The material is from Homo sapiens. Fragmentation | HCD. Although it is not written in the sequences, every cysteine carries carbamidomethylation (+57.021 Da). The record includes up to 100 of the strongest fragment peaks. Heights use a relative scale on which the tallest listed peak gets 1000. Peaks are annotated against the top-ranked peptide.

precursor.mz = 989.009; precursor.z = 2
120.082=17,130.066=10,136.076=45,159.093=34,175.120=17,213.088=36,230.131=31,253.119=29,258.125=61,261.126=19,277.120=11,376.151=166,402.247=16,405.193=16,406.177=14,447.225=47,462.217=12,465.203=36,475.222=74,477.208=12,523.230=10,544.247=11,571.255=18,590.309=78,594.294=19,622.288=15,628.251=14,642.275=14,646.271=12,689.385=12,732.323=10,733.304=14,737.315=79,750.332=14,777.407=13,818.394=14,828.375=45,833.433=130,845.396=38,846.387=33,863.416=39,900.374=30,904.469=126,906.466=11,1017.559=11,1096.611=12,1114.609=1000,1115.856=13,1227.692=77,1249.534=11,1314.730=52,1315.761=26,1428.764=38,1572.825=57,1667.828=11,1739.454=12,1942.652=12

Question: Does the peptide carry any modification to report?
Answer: No modifications to list.

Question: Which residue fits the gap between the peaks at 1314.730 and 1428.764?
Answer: A gap of 114.034 fits asparagine (N), residue mass 114.043.

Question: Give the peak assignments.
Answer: 175.120 -> y1 +R; 402.247 -> y4 +GVA; 590.309 -> y6 +GM; 689.385 -> y7 +V; 833.433 -> y9 +GS; 904.469 -> y10 +A; 1017.559 -> y11 +I; 1114.609 -> y12 +P; 1227.692 -> y13 +L; 1314.730 -> y14 +S; 1428.764 -> y15 +N; 1572.825 -> y17 +GS; 258.125 -> b2 +WA; 405.193 -> b3 +F; 462.217 -> b4 +G; 750.332 -> b7 +SNS; 863.416 -> b8 +L; 1096.611 -> y12-H2O; 646.271 -> b6-NH3; 732.323 -> b7-H2O; 733.304 -> b7-NH3; 845.396 -> b8-H2O; 846.387 -> b8-NH3; 230.131 -> a2; 406.177 -> int. FGSN; 120.082 -> imm(F); 159.093 -> imm(W)

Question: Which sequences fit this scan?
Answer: WAFGSNSLPIAGSVGMGVAR
Match confidence: 99%

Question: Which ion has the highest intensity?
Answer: The ion at m/z 1114.609 is y12, corresponding to the last 12 residues (PIAGSVGMGVAR), charge 1+.

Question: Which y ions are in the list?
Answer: y1, y4, y6, y7, y9, y10, y11, y12, y13, y14, y15 and y17.